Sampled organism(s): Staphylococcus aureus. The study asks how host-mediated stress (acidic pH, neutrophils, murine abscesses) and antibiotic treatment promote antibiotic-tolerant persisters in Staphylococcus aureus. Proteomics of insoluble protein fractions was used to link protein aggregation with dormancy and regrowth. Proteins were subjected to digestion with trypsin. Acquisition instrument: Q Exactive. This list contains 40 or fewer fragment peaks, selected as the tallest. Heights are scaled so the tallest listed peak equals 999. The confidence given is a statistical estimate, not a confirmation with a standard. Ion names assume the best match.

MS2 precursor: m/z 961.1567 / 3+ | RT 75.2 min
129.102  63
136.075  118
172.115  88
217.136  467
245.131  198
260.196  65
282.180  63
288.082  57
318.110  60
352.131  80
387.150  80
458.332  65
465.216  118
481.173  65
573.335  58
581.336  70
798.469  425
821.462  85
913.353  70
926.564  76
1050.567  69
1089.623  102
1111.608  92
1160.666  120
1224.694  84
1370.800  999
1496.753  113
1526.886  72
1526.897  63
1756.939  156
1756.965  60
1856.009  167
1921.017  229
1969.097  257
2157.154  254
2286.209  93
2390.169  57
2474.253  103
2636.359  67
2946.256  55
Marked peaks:
  129.10 y(1)-H2O
  136.08 immonium Y
  217.14 a(2)
  245.13 b(2)
  260.20 y(2)
  282.18 internal PIA
  288.08 internal DDG
  318.11 internal GME
  352.13 internal YGM
  387.15 internal VDDG
  458.33 y(4)
  465.22 b(4)
  481.17 internal YGME
  573.34 internal PIAYK
  798.47 y(7)
  821.46 y(15)++
  913.35 b(8)
  926.56 y(8)
  1050.57 y(19)++
  1089.62 y(9)
  1160.67 y(10)
  1370.80 y(12)
  1526.90 y(14)
  1756.94 y(16)
  1856.01 y(17)
  1969.10 y(18)
  2157.15 y(20)
  2286.21 y(21)
  2474.25 y(23)
Possible identities:
1. MIYGMEGMLVDDGVPIAYKPQDVVLK (confidence 0.99)
PTMs: none
Precursor error: +0.3 ppm
Explained intensity: 82%
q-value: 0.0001
Order taken from the database: M1-I2, G13-V14, P15-I16, P20-D22, L25-K26